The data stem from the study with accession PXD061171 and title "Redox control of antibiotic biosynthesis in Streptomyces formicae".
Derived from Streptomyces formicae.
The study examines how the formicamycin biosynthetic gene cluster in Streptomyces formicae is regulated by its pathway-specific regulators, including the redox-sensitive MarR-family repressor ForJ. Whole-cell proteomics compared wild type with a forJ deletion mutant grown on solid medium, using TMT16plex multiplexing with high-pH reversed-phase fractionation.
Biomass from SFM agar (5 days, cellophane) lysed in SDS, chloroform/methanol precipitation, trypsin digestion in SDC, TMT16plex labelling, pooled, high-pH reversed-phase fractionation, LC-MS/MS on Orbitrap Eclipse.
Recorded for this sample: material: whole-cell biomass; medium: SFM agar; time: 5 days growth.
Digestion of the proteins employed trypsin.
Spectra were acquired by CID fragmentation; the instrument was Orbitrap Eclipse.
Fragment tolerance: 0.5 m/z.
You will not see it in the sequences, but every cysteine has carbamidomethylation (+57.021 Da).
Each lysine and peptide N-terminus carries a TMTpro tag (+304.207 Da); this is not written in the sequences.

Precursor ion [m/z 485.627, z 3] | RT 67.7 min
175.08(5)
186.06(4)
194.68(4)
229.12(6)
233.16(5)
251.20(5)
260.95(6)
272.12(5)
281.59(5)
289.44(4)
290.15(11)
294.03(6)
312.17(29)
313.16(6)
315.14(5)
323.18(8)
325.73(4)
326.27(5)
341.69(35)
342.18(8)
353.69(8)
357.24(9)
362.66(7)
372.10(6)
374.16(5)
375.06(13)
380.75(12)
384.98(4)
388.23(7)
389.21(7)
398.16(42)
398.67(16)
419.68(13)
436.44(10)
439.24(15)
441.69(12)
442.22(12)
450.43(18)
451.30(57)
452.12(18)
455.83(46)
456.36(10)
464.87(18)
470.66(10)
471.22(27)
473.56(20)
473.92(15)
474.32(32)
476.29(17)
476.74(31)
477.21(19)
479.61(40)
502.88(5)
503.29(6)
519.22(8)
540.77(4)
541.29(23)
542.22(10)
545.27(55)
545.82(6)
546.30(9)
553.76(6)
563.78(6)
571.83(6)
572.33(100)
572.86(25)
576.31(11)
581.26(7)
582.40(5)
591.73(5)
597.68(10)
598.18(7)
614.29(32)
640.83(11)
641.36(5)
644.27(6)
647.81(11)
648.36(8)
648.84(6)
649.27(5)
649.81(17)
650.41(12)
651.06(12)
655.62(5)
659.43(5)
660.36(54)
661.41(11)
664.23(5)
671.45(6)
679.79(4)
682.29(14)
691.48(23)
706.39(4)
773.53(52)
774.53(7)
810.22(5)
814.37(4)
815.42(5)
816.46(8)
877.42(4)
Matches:
1. LIELHAVAER, high, 99%
Mods: only the fixed ones; Monoisotopic mass: 1453.8578 Da; Intensity explained: 33%; Backbone bonds with an ion: 7 of 9
Fragment matches: y1+ = 175.08; y6++ = 341.69; y3-H2O+ = 357.24; y3+ = 375.06; y7++ = 398.16; b5++ = 455.83; y4+ = 474.32; precursor-H2O+++ = 479.61; b7++ = 541.29; y5+ = 545.27; b8++ = 576.31; b9++ = 640.83; b3+ = 660.36; b3+ isotope = 661.41; y6+ = 682.29; b4+ = 773.53; b4+ isotope = 774.53